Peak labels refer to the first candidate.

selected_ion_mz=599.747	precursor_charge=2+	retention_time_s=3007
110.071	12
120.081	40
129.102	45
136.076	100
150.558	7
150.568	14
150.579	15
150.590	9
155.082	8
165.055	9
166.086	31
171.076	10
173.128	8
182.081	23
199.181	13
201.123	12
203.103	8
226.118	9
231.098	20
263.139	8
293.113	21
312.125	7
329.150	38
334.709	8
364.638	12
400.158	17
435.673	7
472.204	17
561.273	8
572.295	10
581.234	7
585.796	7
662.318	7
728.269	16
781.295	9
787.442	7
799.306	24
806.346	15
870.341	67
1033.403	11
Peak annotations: [(110.071, "Imm-H"), (120.081, "Imm-F"), (136.076, "Imm-Y"), (166.086, "y1"), (329.150, "y2"), (364.638, "b6^2+"), (400.158, "b7^2+"), (435.673, "b8^2+"), (581.234, "b5"), (728.269, "b6"), (781.295, "b7-18"), (799.306, "b7"), (806.346, "b8-64"), (870.341, "b8"), (1033.403, "b9")]
What it could be:
1. EHDQAM(ox)AAYF, 98%
Modified residues: oxidation on M6 | Elemental formula: C52H71N13O18S | Calculated mass: 1197.4761 Da | Explained intensity: 57% | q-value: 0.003 | Residues the ladder does not order: E1-A5

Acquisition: The sample under study is from Homo sapiens. Experimental condition: extract: HLA-I bound peptides (immunoprecipitation). The peptides went into the measurement without being digested by a protease. Spectra were recorded on Orbitrap Fusion Lumos using HCD fragmentation.